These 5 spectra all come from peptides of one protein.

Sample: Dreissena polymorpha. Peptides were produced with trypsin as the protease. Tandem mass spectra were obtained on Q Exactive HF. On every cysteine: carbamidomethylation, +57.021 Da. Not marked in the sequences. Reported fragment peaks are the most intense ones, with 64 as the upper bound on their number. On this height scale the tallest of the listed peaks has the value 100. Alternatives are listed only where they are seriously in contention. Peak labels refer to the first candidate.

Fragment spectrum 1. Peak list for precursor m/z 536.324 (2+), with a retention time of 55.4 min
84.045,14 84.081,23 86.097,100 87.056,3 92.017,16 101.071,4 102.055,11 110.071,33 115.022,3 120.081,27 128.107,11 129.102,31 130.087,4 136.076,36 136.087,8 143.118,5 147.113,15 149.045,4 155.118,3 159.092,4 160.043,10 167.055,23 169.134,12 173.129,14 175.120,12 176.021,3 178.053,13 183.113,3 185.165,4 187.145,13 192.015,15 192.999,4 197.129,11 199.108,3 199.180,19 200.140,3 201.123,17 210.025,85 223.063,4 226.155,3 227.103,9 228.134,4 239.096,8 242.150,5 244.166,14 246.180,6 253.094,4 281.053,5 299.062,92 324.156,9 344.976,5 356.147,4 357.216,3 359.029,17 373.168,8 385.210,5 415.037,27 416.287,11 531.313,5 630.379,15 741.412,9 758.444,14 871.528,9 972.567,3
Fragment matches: y1 +K at 147.113 | y2 +V at 246.180 | y4 +GI at 416.287 | y5 +D at 531.313 | y6 +V at 630.379 | y7 +Q at 758.444 | y8 +I at 871.528 | y9 +T at 972.567 | b2 +VT at 201.123 | y1-H2O at 129.102 | y1-NH3 at 130.087 | y7-NH3 at 741.412 | b2-H2O at 183.113 | a2 at 173.129 | internal VDGI at 385.210 | immonium Q-NH3 at 84.045 | immonium K-NH3 at 84.081 | immonium L/I at 86.097 | immonium Q at 101.071
Proposed peptide: VTIQVDGIVK - very high

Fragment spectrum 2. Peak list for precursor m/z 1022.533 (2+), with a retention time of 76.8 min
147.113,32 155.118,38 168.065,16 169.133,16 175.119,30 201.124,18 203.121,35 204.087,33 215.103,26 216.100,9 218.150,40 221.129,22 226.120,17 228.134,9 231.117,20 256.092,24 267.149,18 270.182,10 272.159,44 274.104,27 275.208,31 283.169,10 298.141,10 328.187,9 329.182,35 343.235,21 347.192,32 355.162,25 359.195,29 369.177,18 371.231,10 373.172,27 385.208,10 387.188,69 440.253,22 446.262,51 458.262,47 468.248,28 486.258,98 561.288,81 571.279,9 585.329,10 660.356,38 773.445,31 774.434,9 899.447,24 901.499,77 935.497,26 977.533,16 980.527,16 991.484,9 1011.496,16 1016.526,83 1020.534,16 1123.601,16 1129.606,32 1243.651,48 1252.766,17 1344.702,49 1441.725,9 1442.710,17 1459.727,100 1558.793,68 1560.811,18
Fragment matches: y1 +K at 147.113 | y2 +A at 218.150 | y3 +E at 347.192 | y4 +V at 446.262 | y5 +D at 561.288 | y6 +V at 660.356 | y7 +L at 773.445 | y9 +GA at 901.499 | y10 +D at 1016.526 | y11 +I at 1129.606 | y12 +N at 1243.651 | y13 +T at 1344.702 | y14 +D at 1459.727 | y15 +V at 1558.793 | b2 +VD at 215.103 | b4 +TG at 373.172 | b5 +L at 486.258 | b6 +V at 585.329 | y2-NH3 at 201.124 | y3-H2O at 329.182 | y14-H2O at 1441.725 | y14-NH3 at 1442.710 | b3-H2O at 298.141 | b4-H2O at 355.162 | b5-H2O at 468.248 | b10-NH3 at 1011.496 | a5 at 458.262 | internal TN at 216.100 | internal NI at 228.134 | internal DTG-H2O at 256.092 | internal GLV at 270.182 | internal TGL at 272.159 | internal DTG at 274.104 | internal LVD at 328.187 | internal TGLV at 371.231 | internal GLVD at 385.208 | internal DTGL at 387.188
Proposed peptide: VDTGLVDTNIDGALVDVEAK - high

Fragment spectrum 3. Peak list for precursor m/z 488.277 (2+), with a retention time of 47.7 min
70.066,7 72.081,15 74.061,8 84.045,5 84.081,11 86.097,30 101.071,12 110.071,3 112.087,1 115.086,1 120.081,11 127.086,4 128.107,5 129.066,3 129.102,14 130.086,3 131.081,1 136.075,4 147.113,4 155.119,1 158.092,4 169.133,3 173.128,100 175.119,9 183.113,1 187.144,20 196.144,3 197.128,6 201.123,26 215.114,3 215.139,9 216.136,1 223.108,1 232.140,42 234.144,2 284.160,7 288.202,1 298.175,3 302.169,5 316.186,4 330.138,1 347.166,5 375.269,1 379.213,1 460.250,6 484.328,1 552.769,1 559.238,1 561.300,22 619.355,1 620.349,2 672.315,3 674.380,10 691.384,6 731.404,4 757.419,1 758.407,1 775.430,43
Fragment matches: y1 +R at 175.119 | y2 +G at 232.140 | y3 +D at 347.166 | y4 +L at 460.250 | y5 +T at 561.300 | y6 +L at 674.380 | y7 +T at 775.430 | b2 +TV at 201.123 | b3 +T at 302.169 | y1-NH3 at 158.092 | y2-NH3 at 215.114 | y3-NH3 at 330.138 | y7-H2O at 757.419 | y7-NH3 at 758.407 | y7-H2O^2 at 379.213 | b2-H2O at 183.113 | b3-H2O at 284.160 | a1 at 74.061 | a2 at 173.128 | internal TL-CO at 187.144 | internal TL-H2O at 197.128 | internal TL at 215.139 | internal TLT-H2O at 298.175 | internal TLT at 316.186 | immonium V at 72.081 | immonium L/I at 86.097 | immonium R-NH3 at 112.087
Proposed peptide: TVTLTLDGR - very high

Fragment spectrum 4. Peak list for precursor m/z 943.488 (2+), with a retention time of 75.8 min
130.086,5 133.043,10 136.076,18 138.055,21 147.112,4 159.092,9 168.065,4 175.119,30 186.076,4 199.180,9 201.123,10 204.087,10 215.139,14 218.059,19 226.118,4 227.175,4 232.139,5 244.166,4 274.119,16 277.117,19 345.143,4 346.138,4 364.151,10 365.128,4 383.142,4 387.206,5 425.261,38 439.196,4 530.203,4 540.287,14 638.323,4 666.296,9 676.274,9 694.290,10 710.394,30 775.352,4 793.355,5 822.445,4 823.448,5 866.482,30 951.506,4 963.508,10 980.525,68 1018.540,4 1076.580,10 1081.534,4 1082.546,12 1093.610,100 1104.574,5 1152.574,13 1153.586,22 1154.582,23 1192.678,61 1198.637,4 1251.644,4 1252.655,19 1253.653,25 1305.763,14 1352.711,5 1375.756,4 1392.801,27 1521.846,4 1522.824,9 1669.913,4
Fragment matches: y1 +R at 175.119 | y3 +LH at 425.261 | y4 +D at 540.287 | y6 +GI at 710.394 | y8 +GV at 866.482 | y9 +N at 980.525 | y10 +I at 1093.610 | y11 +V at 1192.678 | y12 +L at 1305.763 | y13 +S at 1392.801 | y14 +E at 1521.846 | b2 +GC at 218.059 | b3 +F at 365.128 | b6 +ESL at 694.290 | b7 +V at 793.355 | y9-NH3 at 963.508 | y10-NH3 at 1076.580 | y13-NH3 at 1375.756 | b6-H2O at 676.274 | a6 at 666.296 | internal SL at 201.123 | internal FE at 277.117 | internal FES-H2O at 346.138 | internal FES at 364.151 | immonium C(cam) at 133.043
Proposed peptide: GCFESLVINGVGIDLHR - high

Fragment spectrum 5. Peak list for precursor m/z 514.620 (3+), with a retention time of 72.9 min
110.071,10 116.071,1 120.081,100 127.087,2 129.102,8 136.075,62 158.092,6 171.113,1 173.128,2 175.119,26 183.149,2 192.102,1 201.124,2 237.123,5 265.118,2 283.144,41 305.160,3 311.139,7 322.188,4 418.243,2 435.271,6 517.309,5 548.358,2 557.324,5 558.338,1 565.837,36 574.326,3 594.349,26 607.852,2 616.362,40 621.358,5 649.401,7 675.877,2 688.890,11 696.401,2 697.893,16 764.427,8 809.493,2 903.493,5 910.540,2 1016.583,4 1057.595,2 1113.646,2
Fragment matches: y1 +R at 175.119 | y2 +F at 322.188 | y3 +L at 435.271 | y4 +L at 548.358 | y5 +T at 649.401 | y6 +D at 764.427 | y8^2 +LR at 517.309 | y9^2 +P at 565.837 | y10^2 +T at 616.362 | y11^2 +Y at 697.893 | b2 +FY at 311.139 | y1-NH3 at 158.092 | y2-NH3 at 305.160 | y3-NH3 at 418.243 | y8-NH3 at 1016.583 | y9-NH3 at 1113.646 | y9-NH3^2 at 557.324 | y10-NH3^2 at 607.852 | y11-H2O^2 at 688.890 | a2 at 283.144 | internal YT-CO at 237.123 | internal YT at 265.118 | internal PLRDTL at 696.401 | immonium F at 120.081 | immonium Y at 136.075
Proposed peptide: FYTPLRDTLLFR - very high

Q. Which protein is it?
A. Uncharacterized protein (DPMN_186528, A0A9D4DNF8).

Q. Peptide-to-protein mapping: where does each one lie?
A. VDTGLVDTNIDGALVDVEAK (180-199), TVTLTLDGR (350-358), GCFESLVINGVGIDLHR (400-416), FYTPLRDTLLFR (502-513), VTIQVDGIVK (534-543).

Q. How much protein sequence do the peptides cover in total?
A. Residues covered: 68; residues in the protein: 1010; coverage: 7%.